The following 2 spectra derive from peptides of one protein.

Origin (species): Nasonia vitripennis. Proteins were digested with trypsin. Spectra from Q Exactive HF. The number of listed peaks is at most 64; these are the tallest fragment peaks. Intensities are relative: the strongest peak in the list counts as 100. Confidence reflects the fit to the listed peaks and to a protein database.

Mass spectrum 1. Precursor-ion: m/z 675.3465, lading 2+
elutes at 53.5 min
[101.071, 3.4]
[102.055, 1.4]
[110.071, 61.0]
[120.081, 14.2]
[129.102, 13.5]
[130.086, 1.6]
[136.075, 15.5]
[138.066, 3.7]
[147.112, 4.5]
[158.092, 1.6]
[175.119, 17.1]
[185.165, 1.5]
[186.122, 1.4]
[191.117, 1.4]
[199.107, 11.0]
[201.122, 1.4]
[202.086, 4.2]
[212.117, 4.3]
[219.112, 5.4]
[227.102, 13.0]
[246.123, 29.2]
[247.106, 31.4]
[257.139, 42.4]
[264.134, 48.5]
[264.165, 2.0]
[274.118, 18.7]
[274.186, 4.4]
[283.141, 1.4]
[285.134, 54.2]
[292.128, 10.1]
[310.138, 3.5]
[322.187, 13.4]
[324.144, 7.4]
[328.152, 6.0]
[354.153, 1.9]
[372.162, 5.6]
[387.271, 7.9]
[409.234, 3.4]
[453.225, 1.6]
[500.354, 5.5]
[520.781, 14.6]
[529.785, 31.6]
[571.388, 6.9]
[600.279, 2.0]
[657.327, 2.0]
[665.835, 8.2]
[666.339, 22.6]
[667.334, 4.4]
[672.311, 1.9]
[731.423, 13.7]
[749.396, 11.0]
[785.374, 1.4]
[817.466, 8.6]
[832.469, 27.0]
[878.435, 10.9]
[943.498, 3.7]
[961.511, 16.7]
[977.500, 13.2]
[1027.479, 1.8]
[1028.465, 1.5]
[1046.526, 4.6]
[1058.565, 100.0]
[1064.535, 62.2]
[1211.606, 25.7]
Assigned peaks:
m/z 101.071: a(1)
m/z 102.055: Imm-E
m/z 136.075: Imm-Y
m/z 158.092: y(1)-NH3
m/z 175.119: y(1)
m/z 199.107: internal PE-CO
m/z 227.102: internal PE
m/z 264.134: a(2)
m/z 274.118: b(2)-H2O
m/z 274.186: y(2)
m/z 292.128: b(2)
m/z 310.138: internal PET-H2O
m/z 328.152: internal PET
m/z 387.271: y(3)
m/z 500.354: y(4)
m/z 520.781: y(9)-H2O^2+
m/z 529.785: y(9)^2+
m/z 571.388: y(5)
m/z 666.339: precursor-H2O^2+
m/z 731.423: y(6)
m/z 832.469: y(7)
m/z 943.498: y(8)-H2O
m/z 961.511: y(8)
m/z 1058.565: y(9)
Best match: QYPETC[+57.0215]AILVR [99%]
Likely also present: HFSVEGQLEFR, 2+, precursor 674.84. Ions: b(2) 285.134, y(2) 322.187, b(5) 600.279, y(6) 749.396, y(7) 878.435, y(8) 977.500, b(9) 1027.479, y(9) 1064.535, y(10) 1211.606

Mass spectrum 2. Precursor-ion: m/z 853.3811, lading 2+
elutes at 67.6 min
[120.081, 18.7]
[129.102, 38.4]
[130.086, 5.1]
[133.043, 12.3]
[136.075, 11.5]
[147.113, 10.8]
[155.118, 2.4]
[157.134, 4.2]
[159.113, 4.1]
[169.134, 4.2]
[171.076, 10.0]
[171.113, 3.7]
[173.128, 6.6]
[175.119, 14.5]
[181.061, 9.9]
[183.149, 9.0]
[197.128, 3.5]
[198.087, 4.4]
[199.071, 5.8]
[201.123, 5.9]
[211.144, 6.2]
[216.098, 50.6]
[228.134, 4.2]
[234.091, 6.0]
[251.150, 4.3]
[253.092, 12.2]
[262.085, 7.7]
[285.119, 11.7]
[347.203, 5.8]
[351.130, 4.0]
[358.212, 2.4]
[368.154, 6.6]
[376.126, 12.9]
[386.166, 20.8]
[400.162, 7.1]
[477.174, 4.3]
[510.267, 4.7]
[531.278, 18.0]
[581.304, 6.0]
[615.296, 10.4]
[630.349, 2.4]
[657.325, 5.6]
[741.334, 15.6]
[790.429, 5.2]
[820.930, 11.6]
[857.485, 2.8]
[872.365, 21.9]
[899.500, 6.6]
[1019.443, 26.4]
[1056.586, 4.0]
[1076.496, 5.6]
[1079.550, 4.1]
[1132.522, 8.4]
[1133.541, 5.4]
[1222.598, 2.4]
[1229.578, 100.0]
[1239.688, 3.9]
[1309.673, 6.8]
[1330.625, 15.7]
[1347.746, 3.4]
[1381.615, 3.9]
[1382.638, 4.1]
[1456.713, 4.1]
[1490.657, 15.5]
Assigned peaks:
m/z 120.081: Imm-F
m/z 133.043: Imm-C(cam)
m/z 136.075: Imm-Y
m/z 175.119: y(1)
m/z 183.149: internal PL-CO
m/z 198.087: b(2)-H2O
m/z 199.071: b(2)-NH3
m/z 211.144: internal PL
m/z 216.098: b(2)
m/z 234.091: internal C[+57.0215]T-CO
m/z 262.085: internal C[+57.0215]T
m/z 347.203: y(3)
m/z 358.212: internal PLF
m/z 376.126: b(3)
m/z 477.174: b(4)
m/z 510.267: y(4)
m/z 581.304: y(5)
m/z 615.296: y(10)^2+
m/z 741.334: y(6)
m/z 1019.443: y(8)
m/z 1132.522: y(9)
m/z 1229.578: y(10)
m/z 1330.625: y(11)
m/z 1490.657: y(12)
Best match: SQC[+57.0215]TPLFMC[+57.0215]AYTAR [99%]

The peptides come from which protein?
Probable methylthioribulose-1-phosphate dehydratase (A0A7M6UC83).

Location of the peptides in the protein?
SQCTPLFMCAYTAR (92-105), QYPETCAILVR (180-190).

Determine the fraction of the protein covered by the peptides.
Covered: 25 of 246 residues = 10%.